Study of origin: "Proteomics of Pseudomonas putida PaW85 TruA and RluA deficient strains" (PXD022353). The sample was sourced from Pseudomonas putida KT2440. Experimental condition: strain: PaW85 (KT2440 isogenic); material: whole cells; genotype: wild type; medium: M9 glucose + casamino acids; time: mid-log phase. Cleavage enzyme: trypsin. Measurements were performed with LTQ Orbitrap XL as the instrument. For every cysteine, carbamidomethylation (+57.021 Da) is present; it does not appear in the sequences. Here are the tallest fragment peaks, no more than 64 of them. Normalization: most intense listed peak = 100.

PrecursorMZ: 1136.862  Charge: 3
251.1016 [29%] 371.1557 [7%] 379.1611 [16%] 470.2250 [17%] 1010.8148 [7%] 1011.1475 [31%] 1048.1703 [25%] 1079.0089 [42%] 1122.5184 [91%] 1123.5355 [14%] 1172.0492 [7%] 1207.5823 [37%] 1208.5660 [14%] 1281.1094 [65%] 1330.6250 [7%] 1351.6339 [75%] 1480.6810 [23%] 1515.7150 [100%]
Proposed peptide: SYQPSGEVFAVSPSNQHLEPEETTNYEIGAK
Confidence in the match: 90%
Molecular formula: C149H222N38O54 | Share of listed intensity explained: 86% | Backbone bonds with an ion: 10 of 30 | Protein match: TonB-dependent receptor (PP_3612, Q88GV5) | Protein positions: 494-524 | Observed mass: 3407.564 Da | Stretches of unproven order: S1-Y2, P4-E7, P13-L18, P20-K31
Peaks accounted for:
m/z 1515.7150: y28^2+
m/z 1122.5184: y20^2+
m/z 1351.6339: y12
m/z 1281.1094: y23^2+
m/z 1079.0089: y19^2+
m/z 1207.5823: y22^2+
m/z 251.1016: b2
m/z 1480.6810: y13
m/z 470.2250: int PSGEV
m/z 379.1611: b3
m/z 371.1557: int PSGE
m/z 1172.0492: y21^2+
m/z 1010.8148: y28^3+
m/z 1330.6250: y24^2+